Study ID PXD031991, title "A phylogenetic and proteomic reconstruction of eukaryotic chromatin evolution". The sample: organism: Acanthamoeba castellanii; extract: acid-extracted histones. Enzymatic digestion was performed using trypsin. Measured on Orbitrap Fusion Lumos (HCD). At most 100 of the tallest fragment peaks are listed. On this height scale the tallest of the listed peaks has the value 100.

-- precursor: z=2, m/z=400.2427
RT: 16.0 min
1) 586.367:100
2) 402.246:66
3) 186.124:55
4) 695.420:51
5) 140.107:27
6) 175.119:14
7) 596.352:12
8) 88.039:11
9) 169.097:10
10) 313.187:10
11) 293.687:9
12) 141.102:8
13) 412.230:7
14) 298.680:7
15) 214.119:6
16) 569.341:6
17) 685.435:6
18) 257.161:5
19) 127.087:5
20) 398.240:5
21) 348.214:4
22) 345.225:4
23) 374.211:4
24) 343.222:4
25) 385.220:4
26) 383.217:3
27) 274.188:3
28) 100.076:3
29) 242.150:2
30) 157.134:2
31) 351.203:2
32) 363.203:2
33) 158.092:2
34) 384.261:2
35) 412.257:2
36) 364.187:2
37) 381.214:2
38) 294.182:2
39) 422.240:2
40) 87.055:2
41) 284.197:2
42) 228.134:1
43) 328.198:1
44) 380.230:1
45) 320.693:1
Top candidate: NVK[+56.0262]GAVR
Confidence in the match: 90%
Molecular formula: C34H62N12O10; Theoretical neutral mass: 798.4712 Da; Error: -0.4 ppm; Intensity explained: 65%; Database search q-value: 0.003; Precursor neutral mass: 798.471 Da; Residues whose order the peaks leave open: none
Annotation: a1 at 87.055, y1-NH3 at 158.092, y1 at 175.119, a2 at 186.124, b2 at 214.119, b4++ at 228.134, int(K[+56.0262]G) at 242.150, y2-NH3 at 257.161, y2 at 274.188, int(VK[+56.0262]) at 284.197, y5++ at 293.687, b6++ at 313.187, y3-NH3 at 328.198, y6++ at 343.222, y3 at 345.225, b3-H2O at 380.230, b3-NH3 at 381.214, y4-NH3 at 385.220, b3 at 398.240, y4 at 402.246, int(VK[+56.0262]GA) at 412.257, y5-NH3 at 569.341, y5 at 586.367, y6 at 685.435